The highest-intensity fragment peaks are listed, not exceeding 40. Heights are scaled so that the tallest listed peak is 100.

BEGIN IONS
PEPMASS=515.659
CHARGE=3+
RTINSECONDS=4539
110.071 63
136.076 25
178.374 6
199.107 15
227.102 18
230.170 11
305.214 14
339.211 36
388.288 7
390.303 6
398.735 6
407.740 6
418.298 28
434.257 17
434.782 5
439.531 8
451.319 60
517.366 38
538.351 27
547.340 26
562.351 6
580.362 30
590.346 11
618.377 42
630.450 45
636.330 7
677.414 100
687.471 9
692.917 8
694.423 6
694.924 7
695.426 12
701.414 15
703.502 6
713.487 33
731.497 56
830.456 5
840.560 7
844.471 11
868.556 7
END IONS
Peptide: (+304.21)-LVLTHPEK(+304.21)
Confidence in the match: 99%
Mods: a TMTpro tag on the N-terminus and a TMTpro tag on K8 | Chemical formula: C59[13C]14H123N13[15N]4O18 | Theoretical neutral mass: 1543.9583 Da | Explained intensity: 69% | Backbone bonds with an ion: 7 of 7 | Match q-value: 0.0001 | Protein match: Protein disulfide-isomerase A4 (Pdia4, P08003) | Location: 348-355 | Taxon: Mus musculus | Order taken from the database: none
Marked peaks: 110.07: imm H | 199.11: internal PE-CO | 227.10: internal PE | 305.21: tag ion | 339.21: y3++ | 390.30: a1+ | 398.74: y4-H2O++ | 407.74: y4++ | 418.30: b1+ | 434.78: b5++ | 451.32: y1+ | 517.37: b2+ | 562.35: y2-H2O+ | 580.36: y2+ | 630.45: b3+ | 677.41: y3+ | 703.50: a4+ | 713.49: b4-H2O+ | 731.50: b4+ | 840.56: a5+ | 868.56: b5+

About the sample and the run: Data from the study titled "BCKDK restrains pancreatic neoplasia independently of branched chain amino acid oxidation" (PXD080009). Organism of origin: Mus musculus. Mouse pancreas tissue from a KRAS G12D PanIN model was analysed to study the role of BCKDK and BCKDH complex loss in pancreatic neoplasia. Phosphopeptides were enriched and quantified with TMT 16-plex labelling. Digestion was done with trypsin. Spectra from Orbitrap Fusion Lumos, fragmentation method HCD.